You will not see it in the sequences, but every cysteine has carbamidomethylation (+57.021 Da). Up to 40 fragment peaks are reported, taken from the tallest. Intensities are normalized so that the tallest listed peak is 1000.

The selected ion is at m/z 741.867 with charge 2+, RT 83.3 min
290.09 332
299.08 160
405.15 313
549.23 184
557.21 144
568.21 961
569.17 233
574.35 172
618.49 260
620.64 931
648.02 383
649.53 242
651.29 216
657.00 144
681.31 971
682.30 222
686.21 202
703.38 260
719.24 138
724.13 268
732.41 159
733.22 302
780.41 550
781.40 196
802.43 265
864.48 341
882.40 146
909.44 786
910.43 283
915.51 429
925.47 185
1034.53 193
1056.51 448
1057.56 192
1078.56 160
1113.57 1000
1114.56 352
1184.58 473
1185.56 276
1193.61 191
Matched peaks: y2 at 290.09 | b3 at 299.08 | y3 at 405.15 | b6-NH3 or y9++ at 557.21 | y4 at 568.21 | y4 isotope at 569.17 | b6 at 574.35 | y11++ at 657.00 | y5 at 681.31 | y5 isotope at 682.30 | b7 at 703.38 | prec-H2O++ at 733.22 | y6 at 780.41 | y6 isotope at 781.40 | b8 at 802.43 | y7 at 909.44 | y7 isotope at 910.43 | b9 at 915.51 | y8 at 1056.51 | y8 isotope at 1057.56 | b10 at 1078.56 | y9 at 1113.57 | y9 isotope at 1114.56 | y10 at 1184.58 | y10 isotope at 1185.56 | b11 at 1193.61
Candidate peptides:
1. LGQAGFEVLYDDR | 99%
PTMs: none
Elemental formula: C66H99N17O22
Monoisotopic mass: 1481.7151 Da
Cleavages seen: 10 of 12
Protein: Proline--tRNA ligase (proS, A0A7W0BYY8)
Species: Thermaerobacillus caldiproteolyticus
Observed mass: 1481.719 Da
Residues whose order the peaks leave open: L1-G2, D12-R13

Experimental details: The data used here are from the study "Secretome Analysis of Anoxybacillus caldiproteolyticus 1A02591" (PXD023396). Species: Thermaerobacillus caldiproteolyticus. Sample conditions: strain: 1A02591; material: culture supernatant (secretome); medium: casein medium (0.3% casein, 0.2% yeast extract, artificial seawater, pH 7.5); time: 12 h growth at 55°C; extract: TCA/acetone precipitated proteins, trypsin digest; genome: JAEILW000000000. Proteolysis was carried out with trypsin. Spectra were acquired by CID fragmentation; the instrument was LTQ Orbitrap Elite. The fragment scans are low resolution (about ±0.5 m/z).